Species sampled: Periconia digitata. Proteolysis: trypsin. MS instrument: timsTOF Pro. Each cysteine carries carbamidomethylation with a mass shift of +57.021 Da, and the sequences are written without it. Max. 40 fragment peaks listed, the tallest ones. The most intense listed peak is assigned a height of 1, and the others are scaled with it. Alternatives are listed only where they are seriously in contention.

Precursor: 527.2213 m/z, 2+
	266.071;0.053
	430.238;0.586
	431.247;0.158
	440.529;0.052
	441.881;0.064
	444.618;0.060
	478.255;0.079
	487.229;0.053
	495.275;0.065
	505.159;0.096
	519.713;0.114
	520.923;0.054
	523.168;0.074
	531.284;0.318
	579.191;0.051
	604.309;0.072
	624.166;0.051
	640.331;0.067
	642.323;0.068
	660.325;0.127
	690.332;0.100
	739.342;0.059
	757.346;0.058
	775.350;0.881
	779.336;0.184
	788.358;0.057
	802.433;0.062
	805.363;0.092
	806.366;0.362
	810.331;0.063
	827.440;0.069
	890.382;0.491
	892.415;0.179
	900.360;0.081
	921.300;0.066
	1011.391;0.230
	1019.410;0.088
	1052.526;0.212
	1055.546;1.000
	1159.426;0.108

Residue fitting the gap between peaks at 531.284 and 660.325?
It works out to 129.041, which fits glutamate (E) (residue mass 129.043).

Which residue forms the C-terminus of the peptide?
Arginine, i.e. R.

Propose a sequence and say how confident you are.
YDDETPTGR
P(correct): 0.99
Other possibilities: none found

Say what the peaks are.
430.238: y4+, 505.159: b4-H2O+, 523.168: b4+, 531.284: y5+, 642.323: y6-H2O+, 660.325: y6+, 757.346: y7-H2O+, 775.350: y7+, 890.382: y8+

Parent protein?
adenosine kinase (PDIGIT_LOCUS9495, A0A9W4XSX1), residues 182 to 190.